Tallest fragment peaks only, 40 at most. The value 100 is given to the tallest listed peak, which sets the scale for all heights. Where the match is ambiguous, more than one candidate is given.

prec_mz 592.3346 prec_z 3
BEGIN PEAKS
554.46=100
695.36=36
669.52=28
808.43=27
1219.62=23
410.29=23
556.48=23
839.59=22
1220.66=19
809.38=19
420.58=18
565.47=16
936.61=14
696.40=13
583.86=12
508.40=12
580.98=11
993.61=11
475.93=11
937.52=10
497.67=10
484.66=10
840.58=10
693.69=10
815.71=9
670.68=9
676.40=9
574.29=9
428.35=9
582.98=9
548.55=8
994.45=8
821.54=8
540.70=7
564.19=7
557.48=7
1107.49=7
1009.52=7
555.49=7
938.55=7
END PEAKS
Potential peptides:
1. DREYMLQGLIKPAIK 0.99
Chemical formula: C80H135N21O22S | Calculated mass: 1773.9811 Da | Matched intensity: 56% | Bond coverage: 8 of 14 | Protein match: Uncharacterized protein (Tb10.61.3130, Q388M0) | Protein positions: 343-357 | Order taken from the database: D1-Y4, P12-K15
Peak annotations: y(4)-18 (410.29), y(8)^2+ (420.58), y(4) (428.35), y(9)^2+ (484.66), b(8)^2+ (497.67), y(5) (556.48), y(5) isotope (557.48), b(4) (564.19), y(6) (669.52), y(6) isotope (670.68), b(5) (695.36), b(5) isotope (696.40), b(6) (808.43), y(14)-18^2+ (821.54), y(8) (839.59), y(8) isotope (840.58), b(7) (936.61), b(7) isotope (937.52), b(8) (993.61), b(8) isotope (994.45), b(10) (1219.62), b(10) isotope (1220.66)

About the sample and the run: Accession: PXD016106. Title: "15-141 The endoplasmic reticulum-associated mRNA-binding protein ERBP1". The sample was sourced from Trypanosoma brucei. Protease: trypsin. Acquisition: CID on LTQ Orbitrap. Fragment tolerance: 0.5 m/z.